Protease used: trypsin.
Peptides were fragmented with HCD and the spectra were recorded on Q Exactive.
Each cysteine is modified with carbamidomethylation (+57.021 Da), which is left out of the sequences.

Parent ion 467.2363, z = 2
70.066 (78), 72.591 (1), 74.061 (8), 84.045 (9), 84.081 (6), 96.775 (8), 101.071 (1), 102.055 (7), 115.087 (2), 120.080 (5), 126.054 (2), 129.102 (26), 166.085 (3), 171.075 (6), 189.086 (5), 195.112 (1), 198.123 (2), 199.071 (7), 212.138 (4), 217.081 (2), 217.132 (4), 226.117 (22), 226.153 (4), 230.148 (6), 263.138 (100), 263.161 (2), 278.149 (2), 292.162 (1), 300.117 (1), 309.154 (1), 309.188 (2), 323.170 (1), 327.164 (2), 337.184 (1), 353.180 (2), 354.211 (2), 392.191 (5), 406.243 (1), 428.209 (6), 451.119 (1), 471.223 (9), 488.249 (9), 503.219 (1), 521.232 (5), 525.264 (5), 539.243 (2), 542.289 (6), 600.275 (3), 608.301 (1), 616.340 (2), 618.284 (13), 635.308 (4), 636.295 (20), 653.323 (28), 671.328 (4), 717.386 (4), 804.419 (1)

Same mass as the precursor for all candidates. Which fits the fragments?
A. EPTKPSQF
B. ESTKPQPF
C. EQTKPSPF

Option B.

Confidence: confident, 99%
Fragment ions: imm. P at 70.066, imm. T at 74.061, imm. E-18 at 84.045, imm. K-17 at 84.081, imm. Q at 101.071, a1 at 102.055, imm. F at 120.080, y1 at 166.085, a2 at 189.086, internal PQ-28 at 198.123, b2-18 at 199.071, internal TK-18 at 212.138, b2 at 217.081, internal PQ at 226.117, internal KP at 226.153, internal TK at 230.148, y2 at 263.138, b3-18 at 300.117, internal PQP at 323.170, b6-18(2+) at 327.164, internal KPQ at 354.211, b4-18 at 428.209, y4-17 at 471.223, y4 at 488.249, b5-18 at 525.264, y5 at 616.340, b6-18 at 653.323, b6 at 671.328, y6 at 717.386, y7 at 804.419